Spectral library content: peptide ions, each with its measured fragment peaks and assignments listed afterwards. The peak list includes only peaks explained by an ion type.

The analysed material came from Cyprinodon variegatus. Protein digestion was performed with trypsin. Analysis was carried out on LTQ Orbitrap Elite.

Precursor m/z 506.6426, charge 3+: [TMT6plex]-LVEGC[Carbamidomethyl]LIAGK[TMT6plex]
* 133.043 11 imm. C(cam)
* 230.170 44 intact tag
* 315.259 5 a1
* 343.254 35 b1
* 376.276 10 y1
* 414.328 5 a2
* 433.297 71 y2
* 442.323 35 b2
* 504.334 100 y3
* 571.365 39 b3
* 617.415 17 y4
* 628.387 44 b4
* 760.422 68 a5
* 788.416 82 b5
* 873.507 16 y6-NH3
* 901.502 28 b6
Estimated confidence: firm

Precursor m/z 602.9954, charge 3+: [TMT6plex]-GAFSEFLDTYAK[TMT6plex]
* 102.055 13 imm. E
* 120.081 73 imm. F
* 136.076 30 imm. Y
* 230.170 69 intact tag
* 376.276 79 y1
* 447.314 43 y2
* 505.298 16 b3
* 592.330 39 b4
* 693.375 25 a5
* 721.372 100 b5
* 868.438 19 b6
Estimated confidence: firm

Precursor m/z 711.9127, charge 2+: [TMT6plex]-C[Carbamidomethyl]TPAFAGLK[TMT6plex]
* 120.081 7 imm. F
* 230.170 100 intact tag
* 276.135 4 int. FAG
* 316.166 10 int. PAF
* 362.206 39 a1
* 376.276 27 y1
* 390.201 59 b1
* 444.222 4 int. PAFAG
* 463.255 31 a2
* 489.359 9 y2
* 491.248 32 b2
* 546.381 30 y3
* 617.418 28 y4
* 659.338 19 b4
* 764.492 26 y5
* 778.408 14 a5
* 806.405 21 b5
* 835.524 6 y6
* 877.439 6 b6
* 906.476 5 a7
* 932.579 41 y7
* 934.459 17 b7
* 1033.623 8 y8
* 1422.815 44 p
Estimated confidence: firm

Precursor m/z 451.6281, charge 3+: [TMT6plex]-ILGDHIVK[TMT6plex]
* 110.071 72 imm. H
* 225.098 2 int. DH-CO
* 230.170 22 intact tag
* 253.093 1 int. DH
* 310.115 2 int. GDH
* 315.260 8 a1
* 343.254 15 b1
* 374.222 1 b5-H2O^2+
* 376.276 29 y1
* 423.199 2 int. LGDH
* 456.339 8 b2
* 475.344 55 y2
* 513.359 9 b3
* 588.428 15 y3
* 628.387 100 b4
* 737.452 17 a5
* 747.435 3 b5-H2O
* 765.446 18 b5
Estimated confidence: firm

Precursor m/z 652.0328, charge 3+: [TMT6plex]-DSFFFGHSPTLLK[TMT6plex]
* 110.071 100 imm. H
* 120.081 38 imm. F
* 157.097 4 int. SP-CO
* 167.092 8 int. GH-CO
* 171.113 4 int. PT-CO
* 181.097 5 int. PT-H2O
* 185.092 4 int. SP
* 195.088 8 int. GH
* 199.108 8 int. PT
* 225.098 9 int. HS
* 230.170 69 intact tag
* 282.119 4 int. GHS
* 345.197 13 b1
* 376.276 51 y1
* 432.230 19 b2
* 489.360 32 y2
* 551.301 23 a3
* 579.298 47 b3
* 602.442 22 y3
* 698.372 28 a4
* 703.489 17 y4
* 726.366 69 b4
* 800.544 33 y5
* 845.440 15 a5
* 873.433 41 b5
* 887.571 5 y6
* 930.456 75 b6
Estimated confidence: firm